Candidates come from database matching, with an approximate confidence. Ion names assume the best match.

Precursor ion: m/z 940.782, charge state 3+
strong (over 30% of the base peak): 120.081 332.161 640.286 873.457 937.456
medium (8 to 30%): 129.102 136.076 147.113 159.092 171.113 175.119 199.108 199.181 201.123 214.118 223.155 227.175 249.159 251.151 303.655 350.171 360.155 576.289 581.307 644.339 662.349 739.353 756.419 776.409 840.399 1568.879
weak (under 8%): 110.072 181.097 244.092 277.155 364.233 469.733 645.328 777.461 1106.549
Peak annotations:
- 175.119: y1
- 640.286: y5
- 739.353: y6
- 840.399: y7
- 937.456: y8
- 350.171: b3
- 662.349: b6
- 576.289: y5-64
- 776.409: y7-64
- 873.457: y8-64
- 332.161: b3-18
- 644.339: b6-18
- 645.328: b6-17
- 171.113: internal PT-28
- 181.097: internal PT-18
- 199.108: internal PT
- 201.123: internal TV
- 214.118: internal VN
- 244.092: internal NE
- 120.081: imm(F)
Peptide matches:
1. TTFVNVIASGQFNEDM(ox)IPTVGFNM(ox)R, fairly high
Modified residues: oxidation on M16 and oxidation on M24 | Monoisotopic mass: 2819.3259 Da | Intensity explained: 68% | Backbone bonds with an ion: 7 of 24 | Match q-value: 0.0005 | Neutral mass: 2819.324 Da

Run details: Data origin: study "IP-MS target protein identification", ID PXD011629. Recorded for this sample: material: SDS-PAGE gel band of immunoprecipitate; treatment: immunoprecipitation with monoclonal antibody; extract: antibody pull-down, in-gel digest. The peptides come from proteins digested with trypsin. The experiment used HCD for fragmentation.